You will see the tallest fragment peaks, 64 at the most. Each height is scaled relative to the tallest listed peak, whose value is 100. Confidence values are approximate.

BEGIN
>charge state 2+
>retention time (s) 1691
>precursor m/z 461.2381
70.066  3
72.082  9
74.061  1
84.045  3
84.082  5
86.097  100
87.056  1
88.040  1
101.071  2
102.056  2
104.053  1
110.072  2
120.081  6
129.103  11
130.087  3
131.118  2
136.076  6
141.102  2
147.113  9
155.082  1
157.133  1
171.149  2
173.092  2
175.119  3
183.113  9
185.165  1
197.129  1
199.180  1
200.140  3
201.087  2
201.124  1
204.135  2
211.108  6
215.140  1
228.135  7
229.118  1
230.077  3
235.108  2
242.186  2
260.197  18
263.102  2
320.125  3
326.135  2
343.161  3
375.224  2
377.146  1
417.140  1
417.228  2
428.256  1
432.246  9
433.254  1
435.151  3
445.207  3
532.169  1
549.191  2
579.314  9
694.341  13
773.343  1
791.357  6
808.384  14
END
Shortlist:
- LNDFGDLK	confident
Modified residues: none; Mass error: +1.4 ppm; Explained intensity: 78%; Cleavages seen: 7 of 7; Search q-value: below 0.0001; Precursor neutral mass: 920.462 Da; Order taken from the database: none
Peak assignments: 84.08 is imm(K-NH3); 86.10 is imm(L/I); 87.06 is imm(N); 88.04 is imm(D); 120.08 is imm(F); 129.10 is y1-H2O; 130.09 is y1-NH3; 147.11 is y1; 200.14 is a2; 201.12 is int DL-CO; 211.11 is b2-NH3; 228.14 is b2; 229.12 is int DL; 230.08 is int ND; 235.11 is int DF-CO; 242.19 is y2-H2O; 260.20 is y2; 263.10 is int DF; 320.13 is int DFG; 326.14 is b3-NH3; 343.16 is b3; 375.22 is y3; 377.15 is int NDF; 432.25 is y4; 433.25 is y4 M+1; 435.15 is int DFGD; 579.31 is y5; 694.34 is y6; 791.36 is y7-NH3; 808.38 is y7

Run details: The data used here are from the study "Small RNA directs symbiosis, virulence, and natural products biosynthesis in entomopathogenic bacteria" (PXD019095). Sample from Photorhabdus laumondii. The digesting enzyme was trypsin. Measurements were performed with Q Exactive as the instrument.